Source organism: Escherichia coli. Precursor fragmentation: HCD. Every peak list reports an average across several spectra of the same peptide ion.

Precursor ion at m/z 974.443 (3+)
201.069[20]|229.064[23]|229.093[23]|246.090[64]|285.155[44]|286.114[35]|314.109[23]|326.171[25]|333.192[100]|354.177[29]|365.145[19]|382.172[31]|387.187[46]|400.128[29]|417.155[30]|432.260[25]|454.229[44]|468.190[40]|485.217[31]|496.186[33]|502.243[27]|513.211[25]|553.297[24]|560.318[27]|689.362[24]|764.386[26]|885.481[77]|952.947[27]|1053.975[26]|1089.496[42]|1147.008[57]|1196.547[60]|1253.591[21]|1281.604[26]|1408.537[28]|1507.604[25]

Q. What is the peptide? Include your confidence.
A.
1) MNNGLVDASDFDDERNGWPVEQVWK	0.99

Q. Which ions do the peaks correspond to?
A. b2-NH3 229.064, int. NN 229.093, b2 246.090, int. NGL 285.155, int. NNG 286.114, int. PVE 326.171, y2 333.192, b4-NH3 400.128, b4 417.155, y3 432.260, int. PVEQ 454.229, b5-NH3 513.211, int. PVEQV 553.297, y4 560.318, y5 689.362, y12^2 764.386, y7 885.481, y15^2 952.947, y17^2 1053.975, y18^2 1089.496, y19^2 1147.008, y20^2 1196.547, y22^2 1281.604